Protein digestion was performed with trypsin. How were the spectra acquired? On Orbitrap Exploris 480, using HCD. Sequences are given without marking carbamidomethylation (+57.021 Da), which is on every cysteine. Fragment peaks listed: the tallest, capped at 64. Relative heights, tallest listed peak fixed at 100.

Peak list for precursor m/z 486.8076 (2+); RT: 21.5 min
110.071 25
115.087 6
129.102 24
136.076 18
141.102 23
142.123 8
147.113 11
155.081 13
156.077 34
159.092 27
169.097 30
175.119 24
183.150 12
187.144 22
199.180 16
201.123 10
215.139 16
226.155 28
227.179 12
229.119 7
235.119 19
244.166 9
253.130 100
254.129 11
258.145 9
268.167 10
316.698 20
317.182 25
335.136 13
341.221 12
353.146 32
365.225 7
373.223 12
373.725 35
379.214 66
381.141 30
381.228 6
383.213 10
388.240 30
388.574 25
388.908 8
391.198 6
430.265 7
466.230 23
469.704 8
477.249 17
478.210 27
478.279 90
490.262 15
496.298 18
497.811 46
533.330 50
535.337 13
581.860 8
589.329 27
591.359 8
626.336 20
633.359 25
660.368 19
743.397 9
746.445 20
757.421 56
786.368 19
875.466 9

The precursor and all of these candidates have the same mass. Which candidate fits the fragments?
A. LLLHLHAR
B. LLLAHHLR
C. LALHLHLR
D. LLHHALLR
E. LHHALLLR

A, i.e. LLLHLHAR.

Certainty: 99%
Peak labels: 373.725 y6^2, 633.359 y5, 110.071 imm(H), 317.182 y5^2, 175.119 y1, 746.445 y6, 496.298 y4, 199.180 a2, 227.179 b2, 383.213 y3, 430.265 y7^2